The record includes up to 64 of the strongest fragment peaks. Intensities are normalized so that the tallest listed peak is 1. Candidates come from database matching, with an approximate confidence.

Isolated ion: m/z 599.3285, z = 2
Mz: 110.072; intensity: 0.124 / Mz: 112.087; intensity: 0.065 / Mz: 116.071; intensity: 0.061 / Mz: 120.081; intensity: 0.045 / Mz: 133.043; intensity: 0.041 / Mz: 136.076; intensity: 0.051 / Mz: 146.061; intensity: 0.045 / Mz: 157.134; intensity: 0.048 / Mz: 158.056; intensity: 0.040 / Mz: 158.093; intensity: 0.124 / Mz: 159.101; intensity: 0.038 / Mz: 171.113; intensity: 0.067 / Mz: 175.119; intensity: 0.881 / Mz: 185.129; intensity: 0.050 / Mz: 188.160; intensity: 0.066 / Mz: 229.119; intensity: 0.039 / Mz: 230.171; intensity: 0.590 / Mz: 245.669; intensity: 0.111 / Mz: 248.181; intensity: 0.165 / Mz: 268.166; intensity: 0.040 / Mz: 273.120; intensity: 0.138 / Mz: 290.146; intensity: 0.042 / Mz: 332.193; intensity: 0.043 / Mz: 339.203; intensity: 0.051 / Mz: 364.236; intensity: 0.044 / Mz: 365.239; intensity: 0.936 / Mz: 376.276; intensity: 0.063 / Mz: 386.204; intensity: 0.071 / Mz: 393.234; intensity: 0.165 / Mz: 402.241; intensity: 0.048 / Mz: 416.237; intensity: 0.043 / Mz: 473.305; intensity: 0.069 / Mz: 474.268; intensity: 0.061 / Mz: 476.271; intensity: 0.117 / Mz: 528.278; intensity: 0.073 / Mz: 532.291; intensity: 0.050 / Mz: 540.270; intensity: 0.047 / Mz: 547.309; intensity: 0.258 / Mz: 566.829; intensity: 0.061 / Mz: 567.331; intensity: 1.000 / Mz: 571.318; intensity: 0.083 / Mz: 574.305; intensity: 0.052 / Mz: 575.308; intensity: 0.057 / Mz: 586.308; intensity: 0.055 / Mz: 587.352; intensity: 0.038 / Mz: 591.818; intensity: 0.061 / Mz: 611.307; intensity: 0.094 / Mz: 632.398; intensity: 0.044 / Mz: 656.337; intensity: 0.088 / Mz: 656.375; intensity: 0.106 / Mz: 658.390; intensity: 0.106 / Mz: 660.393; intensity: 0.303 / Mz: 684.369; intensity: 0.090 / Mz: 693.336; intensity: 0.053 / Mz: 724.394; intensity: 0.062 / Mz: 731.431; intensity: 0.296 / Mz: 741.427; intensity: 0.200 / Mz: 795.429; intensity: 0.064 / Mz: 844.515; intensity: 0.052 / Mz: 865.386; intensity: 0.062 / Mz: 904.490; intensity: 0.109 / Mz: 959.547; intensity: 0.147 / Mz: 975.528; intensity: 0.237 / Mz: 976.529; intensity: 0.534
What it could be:
* (tmt)-YM(ox)ALALN(deam)R	99%
Calculated mass: 1196.6426 Da
Precursor error: -0.2 ppm
Matched intensity: 65%
Neutral mass: 1196.642 Da
Explained peaks: {"112.087": "Imm-R-NH3", "136.076": "Imm-Y", "158.093": "y1-NH3", "175.119": "y1", "230.171": "tag ion", "273.120": "y2-NH3", "290.146": "y2", "365.239": "a1", "386.204": "y3-NH3", "393.234": "b1", "474.268": "y4", "476.271": "b2-CH4SO", "540.270": "b2", "547.309": "b3-CH4SO", "567.331": "precursor-CH4SO++", "587.352": "y5", "611.307": "b3", "658.390": "y6", "660.393": "b4-CH4SO", "724.394": "b4", "731.431": "b5-CH4SO", "741.427": "y7-CH4SO", "795.429": "b5", "844.515": "b6-CH4SO", "959.547": "b7-CH4SO"}

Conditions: This one is from Mus musculus. Experimental condition: strain: C57BL/6J; material: pancreatic islets.